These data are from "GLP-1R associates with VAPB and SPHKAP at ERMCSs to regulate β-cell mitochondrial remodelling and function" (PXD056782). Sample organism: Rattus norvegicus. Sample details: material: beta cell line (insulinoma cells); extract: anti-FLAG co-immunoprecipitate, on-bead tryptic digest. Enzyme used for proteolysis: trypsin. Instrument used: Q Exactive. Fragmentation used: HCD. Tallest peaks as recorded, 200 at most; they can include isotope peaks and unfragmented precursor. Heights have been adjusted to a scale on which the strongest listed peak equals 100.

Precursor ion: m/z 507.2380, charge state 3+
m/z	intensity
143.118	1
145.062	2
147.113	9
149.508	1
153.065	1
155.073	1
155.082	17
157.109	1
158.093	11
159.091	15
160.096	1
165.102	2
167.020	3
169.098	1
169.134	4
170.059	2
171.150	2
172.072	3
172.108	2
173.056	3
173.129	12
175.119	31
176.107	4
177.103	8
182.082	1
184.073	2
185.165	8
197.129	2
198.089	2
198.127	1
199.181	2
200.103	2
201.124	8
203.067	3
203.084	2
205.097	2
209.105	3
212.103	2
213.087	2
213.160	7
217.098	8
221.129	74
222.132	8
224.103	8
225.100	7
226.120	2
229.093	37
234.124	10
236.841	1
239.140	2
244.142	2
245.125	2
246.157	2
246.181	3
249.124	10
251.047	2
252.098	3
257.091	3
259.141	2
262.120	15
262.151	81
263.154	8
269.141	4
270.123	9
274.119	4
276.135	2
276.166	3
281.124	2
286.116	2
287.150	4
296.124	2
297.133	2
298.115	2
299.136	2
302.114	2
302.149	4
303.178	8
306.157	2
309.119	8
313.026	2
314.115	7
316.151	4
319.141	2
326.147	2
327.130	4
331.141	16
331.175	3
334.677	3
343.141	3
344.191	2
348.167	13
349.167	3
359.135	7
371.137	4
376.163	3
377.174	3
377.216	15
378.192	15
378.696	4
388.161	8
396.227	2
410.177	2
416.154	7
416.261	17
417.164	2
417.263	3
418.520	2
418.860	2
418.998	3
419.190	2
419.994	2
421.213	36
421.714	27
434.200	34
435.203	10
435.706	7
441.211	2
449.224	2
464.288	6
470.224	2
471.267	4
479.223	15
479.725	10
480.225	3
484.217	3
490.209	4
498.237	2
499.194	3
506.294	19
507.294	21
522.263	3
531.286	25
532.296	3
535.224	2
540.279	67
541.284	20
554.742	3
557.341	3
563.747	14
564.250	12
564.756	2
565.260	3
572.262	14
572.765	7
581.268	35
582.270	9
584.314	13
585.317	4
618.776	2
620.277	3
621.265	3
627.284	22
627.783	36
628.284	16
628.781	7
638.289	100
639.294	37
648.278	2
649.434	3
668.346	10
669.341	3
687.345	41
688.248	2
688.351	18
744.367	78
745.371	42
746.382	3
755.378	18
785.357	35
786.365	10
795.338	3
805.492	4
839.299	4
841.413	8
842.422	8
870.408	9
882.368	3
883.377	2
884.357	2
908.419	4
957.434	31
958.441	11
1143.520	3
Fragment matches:
175.119 y1 +R
303.178 y2 +Q
416.261 y3 +I
531.286 y4 +D
668.346 y5 +H
334.677 y5^2
755.378 y6 +S
378.192 y6^2
870.408 y7 +D
957.434 y8 +S
479.223 y8^2
1143.520 y9 +W
572.262 y9^2
249.124 b2 +TF
377.174 b3 +Q
157.109 y1-18
158.093 y1-17
470.224 y8-18^2
563.747 y9-17^2
627.284 y10-18^2
627.783 y10-17^2
221.129 a2
159.091 W immonium
160.096 W immonium iso1
222.132 a2 iso1
378.696 y6^2 iso1
417.263 y3 iso1
479.725 y8^2 iso1
480.225 y8^2 iso2
564.250 y9-17^2 iso1
564.756 y9-17^2 iso2
565.260 y9-17^2 iso3
572.765 y9^2 iso1
628.284 y10-17^2 iso1
628.781 y10-17^2 iso2
958.441 y8 iso1
Candidate: TFQWSDSHDIQR
Conf.: 99%
Chemical formula: C66H94N20O22 | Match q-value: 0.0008 | Observed mass: 1518.692 Da